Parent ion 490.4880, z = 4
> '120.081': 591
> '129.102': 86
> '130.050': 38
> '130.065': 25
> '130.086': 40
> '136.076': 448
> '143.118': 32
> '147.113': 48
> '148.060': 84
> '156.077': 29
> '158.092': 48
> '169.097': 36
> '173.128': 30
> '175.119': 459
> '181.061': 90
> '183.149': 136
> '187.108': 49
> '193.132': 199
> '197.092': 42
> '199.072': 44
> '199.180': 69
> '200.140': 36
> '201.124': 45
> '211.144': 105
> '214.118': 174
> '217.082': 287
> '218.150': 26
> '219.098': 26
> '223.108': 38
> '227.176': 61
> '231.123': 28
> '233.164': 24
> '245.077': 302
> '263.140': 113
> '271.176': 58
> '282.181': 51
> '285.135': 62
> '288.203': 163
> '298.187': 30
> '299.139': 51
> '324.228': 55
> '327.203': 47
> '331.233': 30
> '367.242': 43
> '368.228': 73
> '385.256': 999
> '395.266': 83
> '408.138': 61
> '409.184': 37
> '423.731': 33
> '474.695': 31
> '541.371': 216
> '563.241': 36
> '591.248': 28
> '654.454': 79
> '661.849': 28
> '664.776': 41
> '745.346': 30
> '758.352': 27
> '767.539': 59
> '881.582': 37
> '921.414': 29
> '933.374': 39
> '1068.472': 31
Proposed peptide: DEYYDKHFTEFVPLR, probability 0.90
Modified residues: none
Formula: C92H127N21O27
Share of listed intensity explained: 64%
Bond coverage: 6 of 14
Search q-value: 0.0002
Organism: Mus musculus
Order taken from the database: D1-E2, Y4-E10, F11-V12
Peak identities: [(175.119, "y(1)"), (288.203, "y(2)"), (385.256, "y(3)"), (193.132, "y(3)++"), (245.077, "b(2)"), (408.138, "b(3)"), (664.776, "b(10)++"), (158.092, "y(1)-NH3"), (271.176, "y(2)-NH3"), (367.242, "y(3)-H2O"), (368.228, "y(3)-NH3"), (933.374, "b(7)-H2O"), (591.248, "b(9)-H2O++"), (217.082, "a(2)"), (183.149, "PL-CO internal"), (211.144, "PL internal"), (285.135, "HF internal"), (120.081, "imm. F"), (136.076, "imm. Y")]

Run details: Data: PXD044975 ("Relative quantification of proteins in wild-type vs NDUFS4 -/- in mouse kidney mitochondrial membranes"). organism=Mus musculus. Sample conditions: material: kidney mitochondrial membranes; genotype: wild type; health: healthy; time: age 4-5 weeks. Proteins were digested with trypsin. Instrument used: Q Exactive HF. Fragmentation used: HCD.